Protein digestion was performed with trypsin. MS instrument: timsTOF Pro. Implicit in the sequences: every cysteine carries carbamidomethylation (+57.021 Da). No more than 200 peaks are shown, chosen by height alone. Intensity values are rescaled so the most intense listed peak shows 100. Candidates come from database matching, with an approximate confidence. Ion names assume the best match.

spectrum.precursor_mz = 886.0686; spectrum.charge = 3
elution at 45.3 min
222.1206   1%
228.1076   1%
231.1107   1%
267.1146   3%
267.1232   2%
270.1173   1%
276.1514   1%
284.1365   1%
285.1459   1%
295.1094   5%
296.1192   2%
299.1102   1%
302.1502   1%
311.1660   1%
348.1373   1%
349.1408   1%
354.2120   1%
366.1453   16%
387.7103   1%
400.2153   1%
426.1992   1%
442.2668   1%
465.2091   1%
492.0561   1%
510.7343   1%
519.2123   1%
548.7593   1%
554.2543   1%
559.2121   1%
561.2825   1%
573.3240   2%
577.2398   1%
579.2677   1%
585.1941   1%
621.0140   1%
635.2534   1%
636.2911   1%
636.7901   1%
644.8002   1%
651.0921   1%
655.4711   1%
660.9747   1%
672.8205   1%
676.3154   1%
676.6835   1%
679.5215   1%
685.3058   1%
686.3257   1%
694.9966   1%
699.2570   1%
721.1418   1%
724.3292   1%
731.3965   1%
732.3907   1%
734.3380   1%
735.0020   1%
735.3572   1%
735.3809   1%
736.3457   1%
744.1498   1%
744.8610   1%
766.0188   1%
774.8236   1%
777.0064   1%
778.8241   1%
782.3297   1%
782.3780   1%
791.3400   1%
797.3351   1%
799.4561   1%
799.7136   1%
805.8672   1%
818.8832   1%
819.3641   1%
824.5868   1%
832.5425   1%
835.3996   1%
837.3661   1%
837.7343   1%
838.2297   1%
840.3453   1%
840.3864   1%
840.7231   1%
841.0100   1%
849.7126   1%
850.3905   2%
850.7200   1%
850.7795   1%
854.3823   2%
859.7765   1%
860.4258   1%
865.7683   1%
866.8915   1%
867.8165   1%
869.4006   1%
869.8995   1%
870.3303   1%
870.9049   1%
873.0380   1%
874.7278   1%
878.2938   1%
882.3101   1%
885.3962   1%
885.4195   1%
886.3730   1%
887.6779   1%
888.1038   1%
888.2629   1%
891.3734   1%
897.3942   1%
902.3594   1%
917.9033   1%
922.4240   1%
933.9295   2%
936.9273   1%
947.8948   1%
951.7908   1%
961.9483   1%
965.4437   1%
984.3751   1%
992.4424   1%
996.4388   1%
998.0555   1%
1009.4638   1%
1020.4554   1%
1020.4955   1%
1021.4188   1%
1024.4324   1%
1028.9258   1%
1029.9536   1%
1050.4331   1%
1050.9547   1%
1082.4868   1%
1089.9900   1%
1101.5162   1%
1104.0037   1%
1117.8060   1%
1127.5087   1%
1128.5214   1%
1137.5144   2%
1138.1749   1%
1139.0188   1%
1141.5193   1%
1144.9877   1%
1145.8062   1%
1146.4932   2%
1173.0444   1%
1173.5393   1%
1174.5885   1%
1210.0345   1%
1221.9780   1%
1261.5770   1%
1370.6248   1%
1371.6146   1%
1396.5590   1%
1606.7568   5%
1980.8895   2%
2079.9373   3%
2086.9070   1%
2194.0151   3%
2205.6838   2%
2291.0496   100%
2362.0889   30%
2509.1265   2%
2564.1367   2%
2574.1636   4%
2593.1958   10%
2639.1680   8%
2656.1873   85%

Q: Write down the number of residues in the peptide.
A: It has 23 residues.

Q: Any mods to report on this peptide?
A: Yes. Modification list: oxidation on M1.

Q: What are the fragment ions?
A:
276.1514 y2
573.3240 y5
731.3965 y7
860.4258 y8
1020.4554 y9
510.7343 y9 2+
579.2677 y10 2+
636.2911 y11 2+
1370.6248 y12
735.3572 y13 2+
1606.7568 y14
869.4006 y15 2+
1980.8895 y17
2079.9373 y18
2194.0151 y19
2291.0496 y20
2362.0889 y21
2509.1265 y22
295.1094 b2
366.1453 b3
577.2398 b5
676.3154 b6
791.3400 b7
1050.4331 b9
818.8832 b14 2+
1137.5144 y20-NH3 2+
1173.0444 y21-NH3 2+
231.1107 b2-CH4SO
302.1502 b3-CH4SO
348.1373 b3-H2O
902.3594 b8-NH3
267.1146 a2
2656.1873 precursor
426.1992 internal-PNVD
554.2543 internal-PNVDQ
636.7901 y11 2+ isotope
869.8995 y15 2+ isotope
1173.5393 y21-NH3 2+ isotope

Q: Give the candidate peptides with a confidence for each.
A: M[Oxidation]FAPNVDQMHVVNHCEGTPTVEK [0.99]

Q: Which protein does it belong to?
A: Glutamine amidotransferase-like class 1 domain-containing protein 3, mitochondrial (LOC106612300, A0A1S3SWU6, Salmo salar), residues 39 to 61.